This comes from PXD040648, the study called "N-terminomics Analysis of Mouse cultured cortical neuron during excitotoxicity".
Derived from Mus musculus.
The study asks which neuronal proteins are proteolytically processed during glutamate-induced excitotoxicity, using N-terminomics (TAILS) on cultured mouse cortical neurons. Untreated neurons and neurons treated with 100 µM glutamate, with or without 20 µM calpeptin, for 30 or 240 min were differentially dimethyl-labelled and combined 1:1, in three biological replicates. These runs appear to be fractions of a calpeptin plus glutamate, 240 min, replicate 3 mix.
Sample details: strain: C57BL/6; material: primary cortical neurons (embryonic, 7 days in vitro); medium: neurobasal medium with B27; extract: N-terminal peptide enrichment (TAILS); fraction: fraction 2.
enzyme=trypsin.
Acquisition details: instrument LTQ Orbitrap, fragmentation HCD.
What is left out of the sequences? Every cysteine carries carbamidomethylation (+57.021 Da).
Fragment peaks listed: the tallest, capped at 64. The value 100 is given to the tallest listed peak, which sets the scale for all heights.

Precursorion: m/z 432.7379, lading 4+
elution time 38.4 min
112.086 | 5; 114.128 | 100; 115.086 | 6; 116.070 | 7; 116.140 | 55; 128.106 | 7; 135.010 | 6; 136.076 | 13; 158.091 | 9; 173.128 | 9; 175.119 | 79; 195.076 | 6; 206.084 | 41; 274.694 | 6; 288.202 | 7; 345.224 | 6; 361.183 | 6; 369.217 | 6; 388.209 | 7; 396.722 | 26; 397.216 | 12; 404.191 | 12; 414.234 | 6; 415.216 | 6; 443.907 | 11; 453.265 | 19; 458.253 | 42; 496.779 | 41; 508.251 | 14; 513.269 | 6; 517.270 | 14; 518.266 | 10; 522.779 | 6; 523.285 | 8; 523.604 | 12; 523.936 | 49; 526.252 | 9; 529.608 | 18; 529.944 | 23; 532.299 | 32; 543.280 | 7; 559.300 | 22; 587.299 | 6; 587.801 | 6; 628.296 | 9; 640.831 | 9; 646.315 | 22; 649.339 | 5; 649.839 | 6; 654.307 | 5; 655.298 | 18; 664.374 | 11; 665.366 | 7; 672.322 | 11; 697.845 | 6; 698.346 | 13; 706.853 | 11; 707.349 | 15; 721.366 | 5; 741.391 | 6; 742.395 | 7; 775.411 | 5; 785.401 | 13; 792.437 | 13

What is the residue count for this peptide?
It contains 13 residues.

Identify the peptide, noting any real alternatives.
  [Dimethyl]-LQEK[Dimethyl]EELRELNDR [very likely]

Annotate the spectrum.
112.086: imm(R-NH3)
114.128: a1
158.091: y1-NH3
175.119: y1
404.191: y3
414.234: internal QEK[Dimethyl]
415.216: internal EK[Dimethyl]E
443.907: y10+++
458.253: y7++
517.270: y4
522.779: y8++
523.285: y8++ iso1
529.608: y12+++
529.944: y12+++ iso1
543.280: internal QEK[Dimethyl]E
587.299: y9++
587.801: y9++ iso1
628.296: y5-H2O
646.315: y5
665.366: y10++
721.366: y11-NH3++
785.401: y6-NH3

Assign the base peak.
Ion a1 is the peak at m/z 114.128: the first residue (L), charge 1+, minus CO.

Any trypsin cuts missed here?
1, on the C-terminal side of R8.

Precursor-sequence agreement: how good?
That is an error of +0.7 ppm, since the calculated m/z is 432.7376.